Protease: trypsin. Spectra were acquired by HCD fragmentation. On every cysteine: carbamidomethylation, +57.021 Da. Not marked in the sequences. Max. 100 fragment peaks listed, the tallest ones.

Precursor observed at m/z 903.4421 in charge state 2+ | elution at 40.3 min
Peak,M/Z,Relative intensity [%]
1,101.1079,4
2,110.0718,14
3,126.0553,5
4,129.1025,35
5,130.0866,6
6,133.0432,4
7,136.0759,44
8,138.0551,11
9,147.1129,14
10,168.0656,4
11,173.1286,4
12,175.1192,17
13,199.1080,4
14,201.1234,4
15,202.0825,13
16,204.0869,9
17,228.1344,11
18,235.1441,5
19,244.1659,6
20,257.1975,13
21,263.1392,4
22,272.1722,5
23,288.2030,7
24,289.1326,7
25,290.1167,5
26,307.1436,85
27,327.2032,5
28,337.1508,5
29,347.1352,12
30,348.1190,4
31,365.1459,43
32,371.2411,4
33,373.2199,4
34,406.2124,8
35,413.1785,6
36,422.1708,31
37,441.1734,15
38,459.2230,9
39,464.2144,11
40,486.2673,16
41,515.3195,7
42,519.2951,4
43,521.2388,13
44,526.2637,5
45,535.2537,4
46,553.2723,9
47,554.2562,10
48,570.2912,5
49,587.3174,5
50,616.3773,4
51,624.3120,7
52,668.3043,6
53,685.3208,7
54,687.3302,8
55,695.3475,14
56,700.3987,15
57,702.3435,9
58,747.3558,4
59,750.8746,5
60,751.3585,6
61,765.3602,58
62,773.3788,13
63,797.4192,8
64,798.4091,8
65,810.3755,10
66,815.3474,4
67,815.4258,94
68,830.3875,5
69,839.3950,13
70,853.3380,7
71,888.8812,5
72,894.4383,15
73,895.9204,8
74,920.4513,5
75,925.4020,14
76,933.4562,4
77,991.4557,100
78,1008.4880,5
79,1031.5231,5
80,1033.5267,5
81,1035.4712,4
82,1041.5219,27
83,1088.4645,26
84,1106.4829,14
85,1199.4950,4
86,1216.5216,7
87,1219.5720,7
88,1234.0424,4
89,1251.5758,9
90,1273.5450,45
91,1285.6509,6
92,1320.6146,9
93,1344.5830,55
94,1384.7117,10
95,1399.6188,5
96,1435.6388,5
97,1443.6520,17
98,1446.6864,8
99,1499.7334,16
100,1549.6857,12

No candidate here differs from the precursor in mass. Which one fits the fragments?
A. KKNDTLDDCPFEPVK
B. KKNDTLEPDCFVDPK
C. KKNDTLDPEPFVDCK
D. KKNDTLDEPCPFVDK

Best fit: C

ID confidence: confident
Labelled peaks: 147.11 [y1]; 307.14 [y2]; 422.17 [y3]; 521.24 [y4]; 668.30 [y5]; 765.36 [y6]; 991.46 [y8]; 1106.48 [y9]; 1219.57 [y10]; 1320.61 [y11]; 1435.64 [y12]; 1549.69 [y13]; 839.40 [y14(2+)]; 257.20 [b2]; 371.24 [b3]; 486.27 [b4]; 587.32 [b5]; 700.40 [b6]; 815.43 [b7]; 1041.52 [b9]; 1285.65 [b11]; 1384.71 [b12]; 1499.73 [b13]; 830.39 [b14(2+)]; 129.10 [y1-18]; 130.09 [y1-17]; 289.13 [y2-18]; 290.12 [y2-17]; 747.36 [y6-18]; 1088.46 [y9-18]; 570.29 [b5-17]; 797.42 [b7-18]; 101.11 [a1]; 894.44 [parent-18(2+)]; 459.22 [internal KNDT]; 685.32 [internal PEPFVD]; 133.04 [imm. C(cam)]